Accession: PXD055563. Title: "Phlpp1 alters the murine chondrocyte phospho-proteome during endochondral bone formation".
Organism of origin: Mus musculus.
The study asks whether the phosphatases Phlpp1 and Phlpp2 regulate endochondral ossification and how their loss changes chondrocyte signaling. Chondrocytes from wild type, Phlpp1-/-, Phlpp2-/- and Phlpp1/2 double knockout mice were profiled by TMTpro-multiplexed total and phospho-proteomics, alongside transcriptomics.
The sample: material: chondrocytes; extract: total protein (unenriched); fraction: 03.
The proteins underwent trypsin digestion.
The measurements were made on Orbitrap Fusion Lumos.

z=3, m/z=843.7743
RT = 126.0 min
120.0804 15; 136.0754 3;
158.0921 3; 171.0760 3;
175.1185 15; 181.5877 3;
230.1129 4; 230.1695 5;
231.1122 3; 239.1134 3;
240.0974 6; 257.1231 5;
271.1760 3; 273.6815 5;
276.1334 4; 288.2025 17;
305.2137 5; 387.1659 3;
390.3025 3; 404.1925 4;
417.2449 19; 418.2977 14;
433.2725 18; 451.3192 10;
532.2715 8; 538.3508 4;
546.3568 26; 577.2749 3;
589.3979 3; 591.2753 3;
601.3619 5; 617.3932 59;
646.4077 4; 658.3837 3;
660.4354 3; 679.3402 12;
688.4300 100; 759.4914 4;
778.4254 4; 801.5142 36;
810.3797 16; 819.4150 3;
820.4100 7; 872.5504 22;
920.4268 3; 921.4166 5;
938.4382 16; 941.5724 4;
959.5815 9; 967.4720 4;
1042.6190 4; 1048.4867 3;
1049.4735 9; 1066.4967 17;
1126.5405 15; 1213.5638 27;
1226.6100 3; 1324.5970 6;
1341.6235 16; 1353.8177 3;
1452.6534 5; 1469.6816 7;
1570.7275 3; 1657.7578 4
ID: (tmtpro)-LQAALASTQQFQQMFDELR [near certain]
Modified residues: a TMTpro tag on the N-terminus
Molecular formula: C105[13C]7H178N28[15N]2O34S
Calculated mass: 2528.3018 Da
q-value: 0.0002
Protein match: Microtubule-actin cross-linking factor 1, isoforms 1/2/3/4 (Macf1, Q9QXZ0)
Protein positions: 4752-4770
Order not shown by the fragments: none
What each peak is: b4 688.4300; b3 617.3932; b5 801.5142; y9 1213.5638; b2 546.3568; b6 872.5504; y3 417.2449; y8 1066.4967; y2 288.2025; y6 810.3797; y7 938.4382; y10 1341.6235; y1 175.1185; imm. F 120.0804; b1 418.2977; y5 679.3402; y8-NH3 1049.4735; b7 959.5815; y4 532.2715; y11 1469.6816; y10-NH3 1324.5970; y7-NH3 921.4166; cleaved tag 305.2137; int QQ 257.1231; y11-NH3 1452.6534; int QQF 404.1925; y13 1657.7578; b7-H2O 941.5724; int QF 276.1334; int TQ 230.1129; b8-H2O 1042.6190; y12 1570.7275; y7-H2O 920.4268; a1 390.3025; y8-H2O 1048.4867; y1-NH3 158.0921; a4 660.4354; y2-NH3 271.1760; a3 589.3979